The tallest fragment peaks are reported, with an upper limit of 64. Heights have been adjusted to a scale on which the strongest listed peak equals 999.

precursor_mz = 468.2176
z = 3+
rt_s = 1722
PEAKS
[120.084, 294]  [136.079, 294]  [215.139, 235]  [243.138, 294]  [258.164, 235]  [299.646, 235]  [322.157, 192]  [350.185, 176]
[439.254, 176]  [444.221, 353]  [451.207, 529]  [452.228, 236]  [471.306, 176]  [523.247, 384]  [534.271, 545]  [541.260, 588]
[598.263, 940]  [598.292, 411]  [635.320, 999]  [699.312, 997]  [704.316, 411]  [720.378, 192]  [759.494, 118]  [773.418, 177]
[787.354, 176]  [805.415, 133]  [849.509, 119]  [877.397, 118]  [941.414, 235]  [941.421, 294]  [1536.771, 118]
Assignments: y5-CH4SO = 635.32, y5 = 699.31, y4 = 598.26, b5 = 541.26, y4-CH4SO = 534.27, y3 = 451.21, b6 = 704.32, b5-H2O = 523.25, b4 = 444.22, imm F = 120.08, imm Y = 136.08, b2 = 243.14, y7-H2O = 941.42, a2 = 215.14, y4(2+) = 299.65, y2 = 322.16, b7-H2O = 787.35
Likeliest peptide: IENSPYTFEM[Oxidation]R
Confidence: confident
Next best: none in contention
Molecular formula: C61H91N15O21S
Calculated mass: 1401.6235 Da
Precursor mass error: +5.3 ppm
Share of listed intensity explained: 75%
Precursor neutral mass: 1401.631 Da
Stretches of unproven order: I1-E2, N3-S4, M10-R11

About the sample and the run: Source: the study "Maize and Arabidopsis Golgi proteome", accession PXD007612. Species in the dataset: Arabidopsis thaliana and Zea mays. The study compares the proteomes of ER and Golgi membranes isolated by flotation centrifugation from etiolated maize coleoptiles and young Arabidopsis leaves, focusing on cell wall synthesis enzymes. Maize Golgi membranes were further separated by free-flow electrophoresis into fractions to examine how the proteins are distributed across them. Peptides were produced with trypsin as the protease. Analysis was carried out on TripleTOF 5600.